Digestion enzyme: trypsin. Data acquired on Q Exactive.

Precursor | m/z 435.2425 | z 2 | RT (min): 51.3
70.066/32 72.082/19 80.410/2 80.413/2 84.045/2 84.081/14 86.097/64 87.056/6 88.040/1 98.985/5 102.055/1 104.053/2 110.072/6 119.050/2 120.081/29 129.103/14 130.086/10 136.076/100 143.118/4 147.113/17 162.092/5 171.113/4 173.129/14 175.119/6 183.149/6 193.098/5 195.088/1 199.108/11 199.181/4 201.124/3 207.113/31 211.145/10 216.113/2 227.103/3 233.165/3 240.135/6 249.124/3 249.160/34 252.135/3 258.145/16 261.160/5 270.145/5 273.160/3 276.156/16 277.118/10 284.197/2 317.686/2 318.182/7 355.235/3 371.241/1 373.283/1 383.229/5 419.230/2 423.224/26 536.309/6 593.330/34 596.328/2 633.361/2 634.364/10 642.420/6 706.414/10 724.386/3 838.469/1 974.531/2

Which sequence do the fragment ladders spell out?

The uncharged mass of the precursor at m/z 435.2425 (2+) is 868.470 Da.

Reading the y ions from the C-terminus, with water plus a proton (19.018) as the start:
y1 147.113: +128.095 = K
y2 276.156: +129.043 = E
y3 423.224: +147.068 = F
y4 536.309: +113.085 = L/I
y5 593.330: +57.021 = G
y6 706.414: +113.084 = L/I
Mass difference, last y ion to MH+: 163.06 = Y

Peptide: YLGLFEK | calculated mass: 868.469 Da. The steps do not tell L from I, so the letters chosen there are not shown by the ladders.

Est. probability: 99%
Fragment matches:
* 84.045 = imm. E-H2O
* 84.081 = imm. K-NH3
* 86.097 = imm. L/I
* 102.055 = imm. E
* 120.081 = imm. F
* 129.103 = y1-H2O
* 130.086 = y1-NH3
* 136.076 = imm. Y
* 143.118 = internal LG-CO
* 147.113 = y1
* 171.113 = internal LG
* 233.165 = internal LF-CO
* 249.124 = internal FE-CO
* 249.160 = a2
* 258.145 = y2-H2O
* 261.160 = internal LF
* 276.156 = y2
* 277.118 = internal FE
* 284.197 = internal LGL
* 318.182 = internal GLF
* 423.224 = y3
* 536.309 = y4
* 593.330 = y5
* 706.414 = y6